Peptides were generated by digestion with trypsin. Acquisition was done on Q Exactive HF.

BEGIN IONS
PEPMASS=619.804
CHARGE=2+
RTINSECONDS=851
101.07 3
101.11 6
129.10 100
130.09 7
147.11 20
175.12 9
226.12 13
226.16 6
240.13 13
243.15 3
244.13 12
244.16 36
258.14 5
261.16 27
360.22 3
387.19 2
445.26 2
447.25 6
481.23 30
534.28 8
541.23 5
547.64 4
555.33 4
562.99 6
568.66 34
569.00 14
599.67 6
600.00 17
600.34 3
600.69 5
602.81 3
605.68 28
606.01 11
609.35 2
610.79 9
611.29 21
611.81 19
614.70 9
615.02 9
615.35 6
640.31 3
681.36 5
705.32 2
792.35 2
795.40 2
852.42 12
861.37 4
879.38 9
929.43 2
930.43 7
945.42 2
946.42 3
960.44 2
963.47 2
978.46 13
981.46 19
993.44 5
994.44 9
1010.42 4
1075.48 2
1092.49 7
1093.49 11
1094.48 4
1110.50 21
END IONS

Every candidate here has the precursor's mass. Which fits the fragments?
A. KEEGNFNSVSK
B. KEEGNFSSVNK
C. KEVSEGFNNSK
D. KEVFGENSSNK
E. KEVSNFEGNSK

B
How many b and y ions match? 11 for A, 17 for B, 5 for C, 7 for D and 5 for E.

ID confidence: 0.99
Peaks accounted for: 129.10 -> y1-H2O, 261.16 -> y2, 1110.50 -> y10, 611.29 -> prec-NH3++, 147.11 -> y1, 981.46 -> y9, 978.46 -> b9, 240.13 -> b2-H2O, 244.13 -> y2-NH3, 852.42 -> y8, 1093.49 -> y10-NH3, 879.38 -> b8, 610.79 -> prec-H2O++, 534.28 -> y5, 1092.49 -> b10, 130.09 -> y1-NH3, 101.11 -> a1, 447.25 -> y4, 681.36 -> y6, 258.14 -> b2, 541.23 -> b5-NH3, 861.37 -> b8-H2O, 243.15 -> y2-H2O, 360.22 -> y3, 705.32 -> b6, 795.40 -> y7, 960.44 -> b9-H2O, 387.19 -> b3, 792.35 -> b7, 1075.48 -> b10-NH3